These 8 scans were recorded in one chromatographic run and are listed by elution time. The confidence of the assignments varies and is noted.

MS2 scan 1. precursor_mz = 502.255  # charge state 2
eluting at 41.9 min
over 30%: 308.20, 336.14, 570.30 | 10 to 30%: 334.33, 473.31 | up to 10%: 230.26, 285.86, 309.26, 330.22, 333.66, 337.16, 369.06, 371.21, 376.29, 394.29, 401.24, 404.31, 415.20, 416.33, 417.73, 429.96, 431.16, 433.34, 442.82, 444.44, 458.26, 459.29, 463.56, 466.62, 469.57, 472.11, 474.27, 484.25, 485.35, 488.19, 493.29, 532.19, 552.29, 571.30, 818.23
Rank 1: no confident match

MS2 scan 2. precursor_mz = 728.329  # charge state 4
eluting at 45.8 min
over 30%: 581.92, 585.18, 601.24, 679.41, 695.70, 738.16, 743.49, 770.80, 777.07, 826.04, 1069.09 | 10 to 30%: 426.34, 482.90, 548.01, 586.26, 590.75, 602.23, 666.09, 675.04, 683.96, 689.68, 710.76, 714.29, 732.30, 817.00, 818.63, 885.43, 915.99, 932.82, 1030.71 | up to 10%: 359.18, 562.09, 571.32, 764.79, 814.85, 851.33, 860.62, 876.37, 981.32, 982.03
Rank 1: [TMT6plex]-QQDLHLES[Phospho]PQRQPEYS[Phospho]PESPR
Certainty: very likely, 95%
Other contenders: nothing close
Marked peaks:
mz,ion
359.18,y3 +SPR
585.18,y5 +PE
571.32,y9²⁺
826.04,y13²⁺
770.80,y18³⁺
601.24,b3 +[TMT6plex]-QQD
714.29,b4 +L
851.33,b5 +H
426.34,b5²⁺
482.90,b6²⁺ +L
679.41,b9²⁺ +ES[Phospho]P
743.49,b10²⁺ +Q
666.09,b14³⁺
562.09,y9-H2O²⁺
860.62,y14-H3PO4²⁺
981.32,y16-H3PO4²⁺
581.92,b8-H3PO4²⁺
876.37,b12-H2O²⁺
777.07,y12²⁺ or y13-H3PO4²⁺
885.43,b12²⁺ or b13-H3PO4²⁺
1030.71,y16²⁺ or b15-H3PO4²⁺
586.26,y5 isotope
602.23,b3 isotope

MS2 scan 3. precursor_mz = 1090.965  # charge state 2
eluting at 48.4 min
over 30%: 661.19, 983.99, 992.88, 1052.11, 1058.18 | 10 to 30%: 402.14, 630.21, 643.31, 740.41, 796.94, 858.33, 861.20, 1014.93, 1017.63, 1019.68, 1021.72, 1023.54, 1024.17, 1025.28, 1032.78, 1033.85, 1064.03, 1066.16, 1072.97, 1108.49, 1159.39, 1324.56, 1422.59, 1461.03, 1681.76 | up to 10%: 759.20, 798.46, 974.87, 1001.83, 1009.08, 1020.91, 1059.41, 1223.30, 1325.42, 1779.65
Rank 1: [TMT6plex]-TSSSS[Phospho]PANS[Phospho]DVEIDGIGR
Certainty: long shot, 30%
Other contenders: [TMT6plex]-TS[Phospho]SSS[Phospho]PANSDVEIDGIGR, long shot, 10%; [TMT6plex]-TSSS[Phospho]S[Phospho]PANSDVEIDGIGR, long shot, 5%; [TMT6plex]-TS[Phospho]SSSPANS[Phospho]DVEIDGIGR, long shot, 5%
Positional isomers that this scan does not fully resolve.
Marked peaks under the best match:
mz,ion
402.14,y4
630.21,y6 +ID
858.33,y8 +VE
1779.65,b14
661.19,b5-H3PO4
1023.54,b8-H2O
1024.17,b8-NH3
1681.76,b14-H3PO4
1324.56,b11-H3PO4 or y13-H3PO4
1422.59,y13 or b11

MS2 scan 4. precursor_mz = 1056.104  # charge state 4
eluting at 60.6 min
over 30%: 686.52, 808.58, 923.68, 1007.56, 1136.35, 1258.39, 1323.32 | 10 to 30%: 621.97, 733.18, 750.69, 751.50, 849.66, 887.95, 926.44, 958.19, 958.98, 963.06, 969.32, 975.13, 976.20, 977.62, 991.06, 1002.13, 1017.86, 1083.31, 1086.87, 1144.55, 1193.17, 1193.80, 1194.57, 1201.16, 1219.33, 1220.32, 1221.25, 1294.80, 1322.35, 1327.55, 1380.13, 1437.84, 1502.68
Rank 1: unknown

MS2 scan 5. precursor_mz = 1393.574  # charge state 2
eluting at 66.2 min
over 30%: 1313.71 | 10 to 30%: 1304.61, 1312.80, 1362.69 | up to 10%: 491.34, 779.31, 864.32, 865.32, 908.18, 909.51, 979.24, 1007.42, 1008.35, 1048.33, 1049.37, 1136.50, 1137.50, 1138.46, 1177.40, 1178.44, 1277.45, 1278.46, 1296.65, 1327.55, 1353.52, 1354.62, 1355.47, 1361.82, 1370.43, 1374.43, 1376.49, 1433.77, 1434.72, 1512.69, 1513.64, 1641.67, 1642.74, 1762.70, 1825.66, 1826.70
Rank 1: [TMT6plex]-FGESEEVEM[Oxidation]EVES[Phospho]DEEDDK[TMT6plex]
Certainty: very likely, 90%
Other contenders: nothing close
Marked peaks:
mz,ion
491.34,y2 +DK[TMT6plex]
864.32,y5 +EED
1374.43,y9
779.31,b5
1007.42,b7 +EV
1136.50,b8 +E
1048.33,y7-H3PO4
1177.40,y8-H3PO4
1762.70,y12-NH3
865.32,y5 isotope

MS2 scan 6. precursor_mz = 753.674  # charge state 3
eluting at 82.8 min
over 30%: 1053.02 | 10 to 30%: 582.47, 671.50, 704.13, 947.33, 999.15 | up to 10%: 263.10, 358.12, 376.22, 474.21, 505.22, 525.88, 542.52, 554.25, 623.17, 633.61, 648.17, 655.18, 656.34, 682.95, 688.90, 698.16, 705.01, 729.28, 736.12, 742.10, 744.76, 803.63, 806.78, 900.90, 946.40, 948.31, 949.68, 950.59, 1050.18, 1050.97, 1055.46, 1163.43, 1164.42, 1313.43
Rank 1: [TMT6plex]-QPVS[Phospho]PEPGPDADEDGPVLM
Certainty: likely, 80%
Other contenders: nothing close
Marked peaks:
mz,ion
263.10,y2 +LM
358.12,b1 +[TMT6plex]-Q
554.25,b3 +PV
947.33,b6 +S[Phospho]PE
1313.43,b10
999.15,b17²⁺
1055.46,b18²⁺ +L
948.31,b6 isotope

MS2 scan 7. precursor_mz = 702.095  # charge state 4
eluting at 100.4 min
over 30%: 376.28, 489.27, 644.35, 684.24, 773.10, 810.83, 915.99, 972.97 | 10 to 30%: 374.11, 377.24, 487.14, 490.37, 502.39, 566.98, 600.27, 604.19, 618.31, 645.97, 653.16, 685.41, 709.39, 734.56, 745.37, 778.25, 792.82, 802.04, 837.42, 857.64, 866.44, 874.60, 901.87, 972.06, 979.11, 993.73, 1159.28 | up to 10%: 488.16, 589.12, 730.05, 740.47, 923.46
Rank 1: [TMT6plex]-TSLITEEEDS[Phospho]TSEVLDEELK[TMT6plex]
Certainty: likely, 65%
Other contenders: [TMT6plex]-TSLITEEEDST[Phospho]SEVLDEELK[TMT6plex], long shot, 20%; [TMT6plex]-TSLITEEEDSTS[Phospho]EVLDEELK[TMT6plex], long shot, 10%
Positional isomers that this scan does not fully resolve.
Marked peaks under the best match:
mz,ion
376.28,y1 +K[TMT6plex]
489.27,y2 +L
618.31,y3 +E
374.11,y4²⁺ +E
645.97,y9²⁺
837.42,y12²⁺ +DS[Phospho]T
901.87,y13²⁺ +E
644.35,b4
745.37,b5 +T
802.04,b12²⁺
866.44,b13²⁺ +E
915.99,b14²⁺ +V
1159.28,b18²⁺
709.39,b11-H3PO4²⁺
792.82,b12-H2O²⁺
923.46,b15-H3PO4²⁺
377.24,y1 isotope
490.37,y2 isotope

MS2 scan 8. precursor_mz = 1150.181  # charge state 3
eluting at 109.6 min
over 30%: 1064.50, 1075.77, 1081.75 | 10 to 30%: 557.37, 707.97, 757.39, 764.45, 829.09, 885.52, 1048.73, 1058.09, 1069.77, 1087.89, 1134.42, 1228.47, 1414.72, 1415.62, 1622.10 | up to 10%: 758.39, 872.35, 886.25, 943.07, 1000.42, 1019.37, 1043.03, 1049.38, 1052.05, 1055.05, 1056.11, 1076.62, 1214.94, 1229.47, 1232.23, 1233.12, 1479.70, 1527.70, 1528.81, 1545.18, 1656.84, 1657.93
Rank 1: [TMT6plex]-TIITVDQDLGELELNDESSDS[Phospho]DEEMTAVA
Certainty: long shot, 35%
Other contenders: [TMT6plex]-TIITVDQDLGELELNDESSDSDEEMT[Phospho]AVA, long shot, 20%; [TMT6plex]-TIITVDQDLGELELNDESS[Phospho]DSDEEMTAVA, long shot, 20%; [TMT6plex]-TIITVDQDLGELELNDES[Phospho]SDSDEEMTAVA, long shot, 15%
Positional isomers that this scan does not fully resolve.
Marked peaks under the best match:
mz,ion
557.37,b3 +[TMT6plex]-TII
757.39,b5 +TV
872.35,b6 +D
1000.42,b7 +Q
1228.47,b9 +DL
707.97,b11²⁺ +GE
1527.70,b12 +L
764.45,b12²⁺
1656.84,b13 +E
829.09,b13²⁺
885.52,b14²⁺ +L
1064.50,b17²⁺ +NDE
1049.38,y10-H3PO4
1414.72,b11 or b23²⁺
758.39,b5 isotope
1229.47,b9 isotope
1528.81,b12 isotope
1657.93,b13 isotope

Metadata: The sample under study is from Homo sapiens. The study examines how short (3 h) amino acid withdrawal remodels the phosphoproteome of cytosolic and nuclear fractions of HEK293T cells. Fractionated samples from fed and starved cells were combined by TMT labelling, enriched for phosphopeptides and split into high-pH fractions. The proteins were cleaved with trypsin. MS/MS on Orbitrap Fusion Lumos, fragmentation by CID. The fragment scans are low resolution (about ±0.5 m/z).